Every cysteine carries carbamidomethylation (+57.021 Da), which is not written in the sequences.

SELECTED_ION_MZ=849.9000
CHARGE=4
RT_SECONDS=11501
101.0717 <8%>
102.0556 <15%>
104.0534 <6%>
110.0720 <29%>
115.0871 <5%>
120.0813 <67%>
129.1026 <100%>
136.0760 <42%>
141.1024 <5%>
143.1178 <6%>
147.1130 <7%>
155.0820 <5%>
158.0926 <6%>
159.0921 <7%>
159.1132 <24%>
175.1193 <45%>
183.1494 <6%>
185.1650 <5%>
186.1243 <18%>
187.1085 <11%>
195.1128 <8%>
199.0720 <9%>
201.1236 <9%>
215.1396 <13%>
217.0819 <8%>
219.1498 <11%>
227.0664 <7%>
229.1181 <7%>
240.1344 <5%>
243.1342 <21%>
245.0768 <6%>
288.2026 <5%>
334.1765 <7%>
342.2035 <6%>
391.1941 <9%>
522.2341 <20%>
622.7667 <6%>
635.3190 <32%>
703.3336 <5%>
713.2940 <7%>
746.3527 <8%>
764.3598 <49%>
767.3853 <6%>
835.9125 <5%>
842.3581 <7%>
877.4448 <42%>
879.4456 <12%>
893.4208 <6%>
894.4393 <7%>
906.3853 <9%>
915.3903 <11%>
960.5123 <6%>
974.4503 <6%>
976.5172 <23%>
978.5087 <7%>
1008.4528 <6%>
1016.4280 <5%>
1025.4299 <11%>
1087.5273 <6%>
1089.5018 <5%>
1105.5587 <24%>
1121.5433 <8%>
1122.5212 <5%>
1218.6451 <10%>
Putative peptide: EDTEEHHLRDYFEQYGKIEVIEIMTDR with an M+1 precursor
Probability correct: 0.90
Alternative assignments: n/a
PTMs: none; Molecular formula: C148H223N39O51S; Theoretical neutral mass: 3394.5776 Da; Matched intensity: 64%; Measured neutral mass: 3395.571 Da (M+1 peak); Order not fixed by the main ion series: E1-D2, T3-Q14, Y15-G16, T25-D26
Interpreted peaks: immonium Q = 101.0717, a1 = 102.0556, immonium M = 104.0534, immonium H = 110.0720, immonium F = 120.0813, immonium Y = 136.0760, y1-NH3 = 158.0926, y1 = 175.1193, int GK = 186.1243, int EV-CO = 201.1236, int IE-CO = 215.1396, a2 = 217.0819, b2-H2O = 227.0664, int EV = 229.1181, int IE = 243.1342, b2 = 245.0768, int IEV = 342.2035, y3 = 391.1941, y4 = 522.2341, b10-H2O++ = 622.7667, y5 = 635.3190, y6-H2O = 746.3527, y6 = 764.3598, b13-H2O++ = 842.3581, y7 = 877.4448, b14-H2O++ = 906.3853, b14++ = 915.3903, y8 = 976.5172, b16-H2O++ = 1016.4280, b16++ = 1025.4299, y9 = 1105.5587, y10 = 1218.6451

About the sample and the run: This sample is of Homo sapiens origin. The sample: material: peripheral blood mononuclear cells; treatment: inflammatory stimulation plus dexamethasone; extract: nuclear proteins; method: Q Exactive LC-MS/MS. Digested with trypsin. The technique used to fragment the peptides was HCD.